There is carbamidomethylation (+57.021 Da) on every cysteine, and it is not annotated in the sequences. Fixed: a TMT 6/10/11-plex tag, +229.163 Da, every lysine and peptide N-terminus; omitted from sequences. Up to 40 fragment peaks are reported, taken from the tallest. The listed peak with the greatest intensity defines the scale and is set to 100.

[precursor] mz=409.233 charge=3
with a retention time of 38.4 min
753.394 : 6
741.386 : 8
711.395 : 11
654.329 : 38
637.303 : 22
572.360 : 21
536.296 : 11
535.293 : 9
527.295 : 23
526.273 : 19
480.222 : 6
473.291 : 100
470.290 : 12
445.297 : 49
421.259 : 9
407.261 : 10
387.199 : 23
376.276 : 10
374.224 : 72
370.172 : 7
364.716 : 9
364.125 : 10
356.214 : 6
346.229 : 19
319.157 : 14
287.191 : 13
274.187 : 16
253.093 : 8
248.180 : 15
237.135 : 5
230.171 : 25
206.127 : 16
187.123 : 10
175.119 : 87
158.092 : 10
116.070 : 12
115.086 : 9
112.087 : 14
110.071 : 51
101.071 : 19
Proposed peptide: GSVVQDHVR
Confidence: 99%
Modifications: only the fixed ones
Intensity explained: 76%
Bond coverage: 8 of 8
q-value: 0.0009
Neutral mass: 1224.677 Da
Stretches of unproven order: none
Peak annotations:
101.071: imm(Q)
110.071: imm(H)
112.087: imm(R-NH3)
158.092: y1-NH3
175.119: y1
206.127: y3(2+)
230.171: cleaved tag
237.135: int(HV)
253.093: int(DH)
274.187: y2
287.191: b1
319.157: y5-NH3(2+)
346.229: a2
356.214: b2-H2O
374.224: b2
445.297: a3
473.291: b3
480.222: int(VQDH)
526.273: y4
572.360: b4
637.303: y5-NH3
654.329: y5
753.394: y6

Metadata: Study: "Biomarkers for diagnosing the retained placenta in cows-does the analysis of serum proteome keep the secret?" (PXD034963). Material from Bos taurus was analysed. The study asked whether the serum proteome of dairy cows reveals biomarkers of retained placenta. Serum collected 12-24 h after calving from 9 cows with retained placenta and 6 with physiologic puerperium was compared by TMT-labelled LC-MS/MS, with each run holding five samples plus a pooled internal standard. Recorded for this sample: material: serum; time: 12-24 h after calving; mixed groups: retained placenta and physiologic puerperium samples plus pooled internal standard. The protease here was trypsin. Instrument = Q Exactive.